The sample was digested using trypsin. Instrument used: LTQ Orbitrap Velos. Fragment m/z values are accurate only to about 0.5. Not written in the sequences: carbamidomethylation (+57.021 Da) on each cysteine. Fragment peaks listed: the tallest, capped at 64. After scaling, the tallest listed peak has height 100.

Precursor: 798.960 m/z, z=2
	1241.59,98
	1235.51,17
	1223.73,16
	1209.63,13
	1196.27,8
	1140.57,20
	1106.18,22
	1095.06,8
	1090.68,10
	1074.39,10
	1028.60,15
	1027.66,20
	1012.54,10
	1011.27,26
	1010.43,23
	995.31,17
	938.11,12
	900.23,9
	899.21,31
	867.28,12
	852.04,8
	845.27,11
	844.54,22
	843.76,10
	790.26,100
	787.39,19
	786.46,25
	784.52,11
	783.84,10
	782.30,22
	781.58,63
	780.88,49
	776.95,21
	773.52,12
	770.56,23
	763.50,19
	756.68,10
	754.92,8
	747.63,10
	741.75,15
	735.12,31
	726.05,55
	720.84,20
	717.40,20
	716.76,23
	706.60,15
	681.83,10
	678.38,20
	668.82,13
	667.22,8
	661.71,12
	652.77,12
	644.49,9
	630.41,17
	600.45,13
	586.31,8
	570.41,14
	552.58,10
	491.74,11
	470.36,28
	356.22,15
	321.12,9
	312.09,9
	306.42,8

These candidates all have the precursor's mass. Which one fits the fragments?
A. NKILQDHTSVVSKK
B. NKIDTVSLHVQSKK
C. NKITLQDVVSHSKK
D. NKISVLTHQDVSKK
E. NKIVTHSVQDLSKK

Chosen: C (NKITLQDVVSHSKK). Matched ions (b and y): 7 for A, 7 for B, 14 for C, 8 for D and 8 for E.

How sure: firm
Annotated peaks:
- y5, 586.31
- y7 +VV, 784.52
- y8 +D, 899.21
- y10 +LQ, 1140.57
- y11 +T, 1241.59
- b3 +NKI, 356.22
- b5 +TL, 570.41
- b11, 1235.51
- b13++ +SK, 726.05
- y6-H2O, 667.22
- y9-NH3, 1010.43
- precursor-H2O++, 790.26
- y8 M+1, 900.23